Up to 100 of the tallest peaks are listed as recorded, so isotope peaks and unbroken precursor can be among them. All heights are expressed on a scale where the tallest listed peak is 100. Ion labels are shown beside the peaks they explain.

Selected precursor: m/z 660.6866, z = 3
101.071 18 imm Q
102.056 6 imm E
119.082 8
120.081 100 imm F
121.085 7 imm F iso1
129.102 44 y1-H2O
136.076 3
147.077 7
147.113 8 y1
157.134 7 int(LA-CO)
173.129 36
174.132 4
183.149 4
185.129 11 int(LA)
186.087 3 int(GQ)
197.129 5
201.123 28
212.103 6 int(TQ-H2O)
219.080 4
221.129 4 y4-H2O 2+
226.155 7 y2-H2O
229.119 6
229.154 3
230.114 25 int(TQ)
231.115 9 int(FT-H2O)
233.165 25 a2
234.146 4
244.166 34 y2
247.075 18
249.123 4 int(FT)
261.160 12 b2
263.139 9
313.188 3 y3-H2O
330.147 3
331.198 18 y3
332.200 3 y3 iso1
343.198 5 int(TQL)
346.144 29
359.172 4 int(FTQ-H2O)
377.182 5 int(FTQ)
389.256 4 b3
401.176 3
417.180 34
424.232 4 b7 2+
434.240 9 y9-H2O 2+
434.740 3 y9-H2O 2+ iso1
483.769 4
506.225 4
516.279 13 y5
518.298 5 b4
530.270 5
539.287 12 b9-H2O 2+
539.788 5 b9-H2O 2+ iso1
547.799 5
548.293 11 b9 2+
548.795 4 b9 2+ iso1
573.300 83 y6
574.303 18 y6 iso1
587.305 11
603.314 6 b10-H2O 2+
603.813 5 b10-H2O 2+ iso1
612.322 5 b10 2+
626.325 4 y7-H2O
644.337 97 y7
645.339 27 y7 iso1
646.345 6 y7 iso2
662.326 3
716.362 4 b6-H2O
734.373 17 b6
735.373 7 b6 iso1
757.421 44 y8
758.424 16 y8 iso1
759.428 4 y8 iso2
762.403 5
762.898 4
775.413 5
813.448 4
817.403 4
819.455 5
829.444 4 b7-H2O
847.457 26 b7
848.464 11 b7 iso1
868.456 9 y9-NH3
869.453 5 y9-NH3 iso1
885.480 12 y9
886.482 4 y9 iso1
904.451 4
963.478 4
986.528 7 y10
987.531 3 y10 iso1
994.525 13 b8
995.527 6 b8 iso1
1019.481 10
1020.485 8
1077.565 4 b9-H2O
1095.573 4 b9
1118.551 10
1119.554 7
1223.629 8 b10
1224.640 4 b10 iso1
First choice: FLKESELFTQLAGGQSPK
Match confidence: 99%
Calculated monoisotopic mass: 1979.0364 Da
Matched intensity: 74%
Bond coverage: 14 of 17
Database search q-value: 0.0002
Protein match: carbonic anhydrase (AXG93_1865s1160, A0A176WG83)
Protein positions: 161-178
Residues the ladder does not order: F1-L2, S5-E6, G14-Q15

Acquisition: Sample origin: Marchantia polymorpha. The digest was prepared with trypsin. Instrument: Q Exactive, HCD.